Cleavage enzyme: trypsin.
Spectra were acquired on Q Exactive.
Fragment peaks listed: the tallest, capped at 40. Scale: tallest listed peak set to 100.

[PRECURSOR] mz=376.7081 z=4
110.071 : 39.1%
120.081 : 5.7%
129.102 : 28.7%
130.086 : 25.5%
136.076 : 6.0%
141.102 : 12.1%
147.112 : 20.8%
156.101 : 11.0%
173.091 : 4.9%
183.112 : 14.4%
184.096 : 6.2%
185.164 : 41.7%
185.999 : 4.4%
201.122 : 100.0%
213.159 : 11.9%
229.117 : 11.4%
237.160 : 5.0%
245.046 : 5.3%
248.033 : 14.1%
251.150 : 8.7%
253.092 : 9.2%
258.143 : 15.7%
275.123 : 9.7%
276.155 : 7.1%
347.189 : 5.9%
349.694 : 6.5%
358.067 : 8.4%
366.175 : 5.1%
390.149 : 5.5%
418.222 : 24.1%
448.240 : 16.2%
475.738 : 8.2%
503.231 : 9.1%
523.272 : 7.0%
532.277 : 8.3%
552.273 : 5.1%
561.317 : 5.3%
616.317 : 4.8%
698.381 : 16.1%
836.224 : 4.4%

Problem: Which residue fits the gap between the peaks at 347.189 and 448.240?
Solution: The interval measures 101.051 and matches threonine (T), residue mass 101.048.

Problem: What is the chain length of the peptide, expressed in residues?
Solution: The peptide has 13 residues.

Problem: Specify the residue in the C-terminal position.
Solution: Lysine [K].

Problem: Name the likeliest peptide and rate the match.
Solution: DLLVLDHHITAEK
Confidence: 0.99

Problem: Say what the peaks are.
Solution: 110.071 = immonium H, 129.102 = y1-H2O, 130.086 = y1-NH3, 147.112 = y1, 173.091 = internal TA, 185.164 = internal LV-CO, 201.122 = a2, 213.159 = internal LV, 229.117 = b2, 251.150 = internal HI, 253.092 = internal DH, 258.143 = y2-H2O, 275.123 = internal HH, 276.155 = y2, 347.189 = y3, 349.694 = y6++, 366.175 = internal LDH, 390.149 = internal DHH, 418.222 = y7++, 448.240 = y4, 475.738 = y8++, 503.231 = internal LDHH, 523.272 = y9-H2O++, 532.277 = y9++, 561.317 = y5, 698.381 = y6

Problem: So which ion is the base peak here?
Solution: What appears at m/z 201.122 is a2, namely the first 2 residues (DL), charge 1+, minus CO.

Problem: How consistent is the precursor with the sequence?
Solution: Calculated m/z: 376.7096; error: -4.0 ppm.